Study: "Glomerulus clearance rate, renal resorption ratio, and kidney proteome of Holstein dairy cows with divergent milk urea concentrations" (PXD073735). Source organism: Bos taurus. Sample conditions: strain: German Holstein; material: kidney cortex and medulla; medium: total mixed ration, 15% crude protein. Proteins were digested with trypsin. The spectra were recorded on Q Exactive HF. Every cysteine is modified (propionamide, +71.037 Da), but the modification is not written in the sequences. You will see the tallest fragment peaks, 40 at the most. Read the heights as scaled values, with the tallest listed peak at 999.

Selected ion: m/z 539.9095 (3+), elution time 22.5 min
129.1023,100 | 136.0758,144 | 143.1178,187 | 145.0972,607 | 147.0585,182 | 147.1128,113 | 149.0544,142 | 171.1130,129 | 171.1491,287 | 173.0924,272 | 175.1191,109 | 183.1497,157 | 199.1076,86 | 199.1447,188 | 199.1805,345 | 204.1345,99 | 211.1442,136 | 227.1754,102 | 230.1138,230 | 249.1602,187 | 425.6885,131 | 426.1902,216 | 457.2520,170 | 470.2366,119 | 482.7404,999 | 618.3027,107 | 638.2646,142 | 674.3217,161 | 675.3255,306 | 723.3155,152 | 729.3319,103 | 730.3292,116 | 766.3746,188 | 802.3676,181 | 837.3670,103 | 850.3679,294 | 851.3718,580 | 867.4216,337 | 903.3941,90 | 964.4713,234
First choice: TAGIDEQENW(kyn)HEGK - 0.85
Chemical formula: C67H100N20O27
Monoisotopic mass: 1616.7067 Da
Mass error: -0.0 ppm
Intensity explained: 23%
Bonds covered: 7 of 13
Protein: Cytosol aminopeptidase (LAP3, P00727)
Organism: Bos taurus
Measured neutral mass: 1616.707 Da
Residues whose order the peaks leave open: T1-A2, D5-Q7, E8-W10, H11-E12
Fragment matches:
129.1023,100 = y1-18 | 136.0758,144 = ? | 143.1178,187 = ? | 145.0972,607 = a2 | 147.0585,182 = ? | 147.1128,113 = y1 | 149.0544,142 = ? | 171.1130,129 = ? | 171.1491,287 = ? | 173.0924,272 = b2 | 175.1191,109 = ? | 183.1497,157 = ? | 199.1076,86 = ? | 199.1447,188 = ? | 199.1805,345 = ? | 204.1345,99 = y2 | 211.1442,136 = ? | 227.1754,102 = ? | 230.1138,230 = b3 | 249.1602,187 = ? | 425.6885,131 = ? | 426.1902,216 = ? | 457.2520,170 = ? | 470.2366,119 = y4 | 482.7404,999 = ? | 618.3027,107 = ? | 638.2646,142 = y10^2 | 674.3217,161 = ? | 675.3255,306 = ? | 723.3155,152 = y12^2 | 729.3319,103 = ? | 730.3292,116 = ? | 766.3746,188 = ? | 802.3676,181 = ? | 837.3670,103 = ? | 850.3679,294 = ? | 851.3718,580 = ? | 867.4216,337 = ? | 903.3941,90 = y7 | 964.4713,234 = ?